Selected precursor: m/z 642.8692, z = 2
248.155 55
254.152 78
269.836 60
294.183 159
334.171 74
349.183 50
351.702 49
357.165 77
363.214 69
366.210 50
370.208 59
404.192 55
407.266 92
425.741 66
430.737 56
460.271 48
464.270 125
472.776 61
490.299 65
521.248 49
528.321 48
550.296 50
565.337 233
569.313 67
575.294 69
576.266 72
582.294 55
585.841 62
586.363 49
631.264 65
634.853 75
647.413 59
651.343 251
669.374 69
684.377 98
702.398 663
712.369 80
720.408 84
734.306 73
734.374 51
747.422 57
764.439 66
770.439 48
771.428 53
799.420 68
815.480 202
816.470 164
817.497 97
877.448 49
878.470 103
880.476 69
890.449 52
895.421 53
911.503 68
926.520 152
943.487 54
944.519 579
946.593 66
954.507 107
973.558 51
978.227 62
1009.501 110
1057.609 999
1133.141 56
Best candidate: NLLEIHGTLFK
ID confidence: 0.99
PTMs: none
Chemical formula: C60H97N15O16
Error: +0.1 ppm
Bonds covered: 7 of 10
Protein: NAD-dependent protein deacylase sirtuin-5, mitochondrial (Sirt5, Q8K2C6)
Residues: 153-163
Precursor neutral mass: 1283.724 Da
Peak identities: [(294.183, "y2"), (351.702, "y6++"), (407.266, "y3"), (430.737, "b8-H2O++"), (490.299, "y4-H2O"), (565.337, "y5"), (702.398, "y6"), (720.408, "b6"), (815.480, "y7"), (878.470, "b8"), (926.520, "y8-H2O"), (944.519, "y8"), (973.558, "b9-H2O"), (1057.609, "y9")]

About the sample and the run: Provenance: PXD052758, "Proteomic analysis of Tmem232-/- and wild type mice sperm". organism=Mus musculus. The sample: material: sperm from caudal epididymis; time: 8 weeks old; multiplexed genotypes: Tmem232 knockout and wild type. The proteins had been digested by trypsin. Mass spectrometer: timsTOF Pro. The software merged each recognised isotope cluster into one peak at charge 1.